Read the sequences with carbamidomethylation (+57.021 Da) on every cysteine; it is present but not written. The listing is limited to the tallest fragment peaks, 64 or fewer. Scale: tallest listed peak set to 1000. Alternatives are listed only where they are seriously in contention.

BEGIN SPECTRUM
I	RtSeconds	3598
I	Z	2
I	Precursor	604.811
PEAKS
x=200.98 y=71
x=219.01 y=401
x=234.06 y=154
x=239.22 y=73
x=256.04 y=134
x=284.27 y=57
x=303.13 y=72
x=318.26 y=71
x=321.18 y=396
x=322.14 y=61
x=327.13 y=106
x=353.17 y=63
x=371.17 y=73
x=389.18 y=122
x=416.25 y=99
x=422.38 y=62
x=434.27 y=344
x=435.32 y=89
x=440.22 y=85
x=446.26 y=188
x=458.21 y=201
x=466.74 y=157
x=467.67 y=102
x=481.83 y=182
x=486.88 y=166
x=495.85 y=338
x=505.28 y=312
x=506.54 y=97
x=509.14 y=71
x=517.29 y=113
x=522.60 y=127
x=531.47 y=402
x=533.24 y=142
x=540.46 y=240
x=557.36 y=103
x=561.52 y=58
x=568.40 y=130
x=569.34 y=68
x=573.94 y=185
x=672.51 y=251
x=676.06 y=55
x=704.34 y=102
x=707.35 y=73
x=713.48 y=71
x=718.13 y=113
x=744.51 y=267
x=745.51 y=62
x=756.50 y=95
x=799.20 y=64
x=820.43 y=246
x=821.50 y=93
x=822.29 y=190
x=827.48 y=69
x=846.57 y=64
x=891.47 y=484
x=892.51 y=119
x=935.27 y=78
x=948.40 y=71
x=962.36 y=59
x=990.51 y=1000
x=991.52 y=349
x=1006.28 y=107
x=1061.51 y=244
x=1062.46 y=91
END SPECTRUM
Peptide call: AYKAASDIAVAE
Match confidence: near certain
Mods: none | Formula: C53H85N13O19 | Theoretical neutral mass: 1207.6085 Da | Protein match: Checkpoint signal transducer rad25 (rad25, P42657) | Location: 152-163 | Measured neutral mass: 1207.607 Da | Order not fixed by the main ion series: A1-A4, S6-D7
Ion assignments:
- 990.51: b10
- 891.47: b9
- 531.47: b11^2
- 219.01: y2
- 991.52: b10 13C
- 434.27: b4
- 495.85: b10^2
- 505.28: b5
- 820.43: b8
- 1061.51: b11
- 446.26: b9^2
- 389.18: y4
- 892.51: b9 13C
- 704.34: y7
- 416.25: b4-18
- 821.50: b8 13C
- 1062.46: b11 13C
- 435.32: b4 13C
- 371.17: y4-18
- 707.35: b7
- 318.26: y3

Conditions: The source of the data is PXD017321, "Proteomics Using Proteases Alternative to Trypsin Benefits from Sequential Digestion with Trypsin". Source species: Schizosaccharomyces pombe OY26. Recorded for this sample: strain: oy26; material: whole cell lysate; extract: in-gel digest with GluC. Digest: Glu-C. Acquired on LTQ Orbitrap Elite with CID. Expect fragment mass errors of up to 0.5 m/z.